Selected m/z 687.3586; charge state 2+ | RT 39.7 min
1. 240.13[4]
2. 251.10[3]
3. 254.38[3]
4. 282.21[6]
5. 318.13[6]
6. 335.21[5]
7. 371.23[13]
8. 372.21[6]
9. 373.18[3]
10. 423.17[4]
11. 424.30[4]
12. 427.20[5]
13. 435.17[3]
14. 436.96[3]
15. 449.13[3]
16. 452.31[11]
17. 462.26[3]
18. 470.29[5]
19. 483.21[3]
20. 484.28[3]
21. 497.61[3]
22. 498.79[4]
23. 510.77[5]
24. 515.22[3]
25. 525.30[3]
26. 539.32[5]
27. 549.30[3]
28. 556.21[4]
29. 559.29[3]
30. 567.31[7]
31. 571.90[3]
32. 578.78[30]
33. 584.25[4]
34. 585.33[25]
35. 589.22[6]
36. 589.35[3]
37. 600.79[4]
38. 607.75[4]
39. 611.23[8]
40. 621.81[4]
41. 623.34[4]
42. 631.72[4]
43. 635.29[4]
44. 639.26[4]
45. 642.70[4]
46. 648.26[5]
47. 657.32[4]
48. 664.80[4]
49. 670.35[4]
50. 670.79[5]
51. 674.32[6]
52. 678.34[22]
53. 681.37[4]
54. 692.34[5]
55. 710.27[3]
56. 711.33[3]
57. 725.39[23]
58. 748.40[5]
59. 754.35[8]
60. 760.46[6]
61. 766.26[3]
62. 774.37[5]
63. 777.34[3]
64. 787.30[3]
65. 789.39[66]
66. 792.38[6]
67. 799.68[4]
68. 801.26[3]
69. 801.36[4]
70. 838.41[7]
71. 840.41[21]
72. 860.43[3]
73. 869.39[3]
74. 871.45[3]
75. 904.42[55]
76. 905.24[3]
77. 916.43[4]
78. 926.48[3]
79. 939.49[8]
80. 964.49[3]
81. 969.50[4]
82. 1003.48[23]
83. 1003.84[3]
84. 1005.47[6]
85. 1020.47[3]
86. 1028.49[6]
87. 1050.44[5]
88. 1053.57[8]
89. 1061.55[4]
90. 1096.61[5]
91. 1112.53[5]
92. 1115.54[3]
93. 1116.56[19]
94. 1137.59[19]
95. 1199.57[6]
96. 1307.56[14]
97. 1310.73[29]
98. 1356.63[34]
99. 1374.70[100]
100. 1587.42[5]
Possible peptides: {"EKLVDPQEM[Oxidation]LR": "near certain"}
Precursor mass error: +0.4 ppm
Share of listed intensity explained: 35%
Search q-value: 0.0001
Neutral mass: 1372.703 Da
Assignments: y5 (692.34), y6 (789.39), y7 (904.42), y8 (1003.48), y9 (1116.56), b3 (371.23), b4 (470.29), b5 (585.33), b8 (939.49), y5-H2O (674.32), y6-CH4SO (725.39), y7-CH4SO (840.41), b2-H2O (240.13), b5-H2O (567.31), precursor-H2O 2+ (678.34)

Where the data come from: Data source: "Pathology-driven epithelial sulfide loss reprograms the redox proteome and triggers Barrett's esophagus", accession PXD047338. Sample source (organism): Homo sapiens. Sample conditions: material: esophageal biopsy. Protein cleavage by trypsin. The mass spectrometer was timsTOF Pro 2.